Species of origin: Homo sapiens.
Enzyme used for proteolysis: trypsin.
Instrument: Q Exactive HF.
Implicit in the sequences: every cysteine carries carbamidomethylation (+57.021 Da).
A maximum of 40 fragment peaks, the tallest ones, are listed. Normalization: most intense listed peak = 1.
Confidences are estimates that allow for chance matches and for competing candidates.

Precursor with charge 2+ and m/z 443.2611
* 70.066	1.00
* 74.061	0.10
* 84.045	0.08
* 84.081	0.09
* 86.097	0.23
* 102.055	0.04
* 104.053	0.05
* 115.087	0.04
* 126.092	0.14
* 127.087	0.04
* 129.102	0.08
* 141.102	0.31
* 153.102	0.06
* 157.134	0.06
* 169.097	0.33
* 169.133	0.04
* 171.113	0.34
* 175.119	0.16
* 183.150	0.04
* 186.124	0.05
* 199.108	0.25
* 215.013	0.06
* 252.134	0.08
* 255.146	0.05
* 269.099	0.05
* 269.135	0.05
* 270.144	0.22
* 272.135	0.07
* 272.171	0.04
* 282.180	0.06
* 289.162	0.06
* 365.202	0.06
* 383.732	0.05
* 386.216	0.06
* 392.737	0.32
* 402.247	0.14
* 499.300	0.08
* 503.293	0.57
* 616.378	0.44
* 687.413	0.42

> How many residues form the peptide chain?
8 residues in total.

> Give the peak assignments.
imm(P) at 70.066, y4 at 503.293, y5 at 616.378, y6 at 687.413, a2 at 171.113, internal PA at 169.097, y7^2+ at 392.737, internal PA-CO at 141.102, b2 at 199.108, imm(L/I) at 86.097, b3 at 270.144, y1 at 175.119, y3 at 402.247, a1 at 74.061, b3-H2O at 252.134, y2-NH3 at 272.135, internal PAL at 282.180, y2 at 289.162, y7-H2O^2+ at 383.732

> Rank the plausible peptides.
TPALTINR (prob. 99%)

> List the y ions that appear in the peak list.
y1, y2, y3, y4, y5, y6 and y7.

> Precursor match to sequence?
Since the calculated m/z is 443.2613, the error works out to -0.4 ppm.